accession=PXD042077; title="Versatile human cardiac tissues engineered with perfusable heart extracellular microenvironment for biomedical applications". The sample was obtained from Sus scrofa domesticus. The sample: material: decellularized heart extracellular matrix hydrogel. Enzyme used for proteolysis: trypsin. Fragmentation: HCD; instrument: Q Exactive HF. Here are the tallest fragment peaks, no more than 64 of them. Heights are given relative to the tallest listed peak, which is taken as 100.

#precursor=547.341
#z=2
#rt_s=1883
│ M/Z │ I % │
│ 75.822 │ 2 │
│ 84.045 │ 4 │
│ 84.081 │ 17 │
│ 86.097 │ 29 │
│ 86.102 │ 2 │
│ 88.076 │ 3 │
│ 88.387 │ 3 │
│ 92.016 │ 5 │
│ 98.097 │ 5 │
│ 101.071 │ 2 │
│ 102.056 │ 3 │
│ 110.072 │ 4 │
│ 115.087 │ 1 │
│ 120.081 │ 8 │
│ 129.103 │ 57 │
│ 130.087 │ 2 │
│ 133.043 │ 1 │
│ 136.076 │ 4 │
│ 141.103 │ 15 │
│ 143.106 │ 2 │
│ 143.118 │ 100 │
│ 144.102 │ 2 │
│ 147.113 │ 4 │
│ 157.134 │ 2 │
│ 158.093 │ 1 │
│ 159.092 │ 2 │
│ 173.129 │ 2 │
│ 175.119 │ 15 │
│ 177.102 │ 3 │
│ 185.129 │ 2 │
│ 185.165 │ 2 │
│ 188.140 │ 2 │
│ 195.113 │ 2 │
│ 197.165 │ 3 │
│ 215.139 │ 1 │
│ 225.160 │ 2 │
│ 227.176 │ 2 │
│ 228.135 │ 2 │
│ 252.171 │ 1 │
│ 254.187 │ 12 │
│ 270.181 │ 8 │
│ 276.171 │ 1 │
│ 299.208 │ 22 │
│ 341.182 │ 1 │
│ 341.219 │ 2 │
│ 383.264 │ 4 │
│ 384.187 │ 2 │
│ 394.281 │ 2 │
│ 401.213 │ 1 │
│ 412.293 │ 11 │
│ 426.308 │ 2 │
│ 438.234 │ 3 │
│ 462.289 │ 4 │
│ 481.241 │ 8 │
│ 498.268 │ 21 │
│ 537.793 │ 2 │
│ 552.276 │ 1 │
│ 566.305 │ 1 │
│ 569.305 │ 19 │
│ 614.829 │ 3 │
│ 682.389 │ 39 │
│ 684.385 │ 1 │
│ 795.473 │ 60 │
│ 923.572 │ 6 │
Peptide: (+57.02)-IKIIAPPER [probable]
PTMs: carbamidomethylation on the N-terminus | Formula: C50H88N14O13 | Cleavages seen: 7 of 8 | Measured neutral mass: 1092.667 Da
Peak labels:
- 175.119: y(1)
- 401.213: y(3)
- 498.268: y(4)
- 569.305: y(5)
- 682.389: y(6)
- 795.473: y(7)
- 923.572: y(8)
- 462.289: y(8)++
- 299.208: b(2)
- 412.293: b(3)
- 158.093: y(1)-NH3
- 384.187: y(3)-NH3
- 481.241: y(4)-NH3
- 552.276: y(5)-NH3
- 394.281: b(3)-H2O
- 254.187: b(4)-H2O++
- 143.118: a(1)
- 157.134: int. IA-CO
- 185.129: int. IA
- 195.113: int. PP
- 227.176: int. II
- 426.308: int. KIIA
- 84.045: immonium E-H2O
- 84.081: immonium K-NH3
- 86.097: immonium L/I
- 102.056: immonium E